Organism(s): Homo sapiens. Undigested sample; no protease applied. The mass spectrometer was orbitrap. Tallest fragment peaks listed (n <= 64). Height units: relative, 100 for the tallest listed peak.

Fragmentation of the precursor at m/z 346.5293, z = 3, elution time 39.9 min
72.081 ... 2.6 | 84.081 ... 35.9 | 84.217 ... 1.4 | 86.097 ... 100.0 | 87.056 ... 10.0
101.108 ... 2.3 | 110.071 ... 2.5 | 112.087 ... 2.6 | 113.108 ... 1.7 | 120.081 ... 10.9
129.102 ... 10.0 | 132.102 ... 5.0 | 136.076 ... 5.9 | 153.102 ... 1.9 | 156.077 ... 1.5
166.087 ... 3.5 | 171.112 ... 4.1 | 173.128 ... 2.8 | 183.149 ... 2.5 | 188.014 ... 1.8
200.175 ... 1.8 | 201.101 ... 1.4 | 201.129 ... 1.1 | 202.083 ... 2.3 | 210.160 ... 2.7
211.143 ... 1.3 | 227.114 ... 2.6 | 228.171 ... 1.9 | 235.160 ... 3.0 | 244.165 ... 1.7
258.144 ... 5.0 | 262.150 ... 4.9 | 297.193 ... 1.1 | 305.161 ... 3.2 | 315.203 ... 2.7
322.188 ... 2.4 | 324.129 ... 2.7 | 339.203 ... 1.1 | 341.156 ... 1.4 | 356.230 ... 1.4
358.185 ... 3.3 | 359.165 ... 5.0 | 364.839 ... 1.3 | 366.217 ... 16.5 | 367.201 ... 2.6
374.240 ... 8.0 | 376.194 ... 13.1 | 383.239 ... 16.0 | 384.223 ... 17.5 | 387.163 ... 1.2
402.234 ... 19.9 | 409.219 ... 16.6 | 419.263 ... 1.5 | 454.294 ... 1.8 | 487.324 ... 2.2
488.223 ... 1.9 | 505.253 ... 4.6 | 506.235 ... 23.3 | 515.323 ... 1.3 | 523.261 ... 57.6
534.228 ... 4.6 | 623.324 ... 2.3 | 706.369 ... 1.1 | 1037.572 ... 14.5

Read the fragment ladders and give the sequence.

The 3+ precursor ion, m/z 346.5293, has neutral mass 1036.566 Da.

y-ion ladder, read starting at the C-terminus, from H2O plus a proton (19.018):
y1 166.087: +147.069 = F
y2 322.188: +156.101 = R
y3 409.219: +87.031 = S
y4 523.261: +114.042 = N
Delta mass, final y ion to intact peptide (MH+): 514.31 = a stretch of undetermined residues

The b ions, taken from the N-terminus, build up from a proton (1.007):
b2 228.171: +227.164 = possibly K + V (order not shown)
b3 315.203: +87.032 = S
b4 402.234: +87.031 = S
b5 515.323: +113.089 = L/I

Reading, N- to C-terminus: (227.164 Da)SSLNSRF (unresolved stretches are given as masses). Mass does not tell L from I, so L stands for either.

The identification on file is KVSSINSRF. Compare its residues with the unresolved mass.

227.164 Da is KV, whose residues add up to 227.163.
Total: 1036.567 Da calculated, 1036.566 Da from the precursor.

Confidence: almost certain, 99%
Peak identities:
- imm V, 72.08
- imm K-NH3, 84.08
- imm L/I, 86.10
- imm N, 87.06
- a1, 101.11
- imm R-NH3, 112.09
- imm F, 120.08
- y1, 166.09
- a2, 200.18
- int. NS, 202.08
- b2-H2O, 210.16
- b2-NH3, 211.14
- b2, 228.17
- b3-H2O, 297.19
- y2-NH3, 305.16
- b3, 315.20
- y2, 322.19
- int. NSR, 358.19
- a4, 374.24
- b4-H2O, 384.22
- b4, 402.23
- y3, 409.22
- a5, 487.32
- y4-H2O, 505.25
- y4-NH3, 506.24
- b5, 515.32
- y4, 523.26
- precursor, 1037.57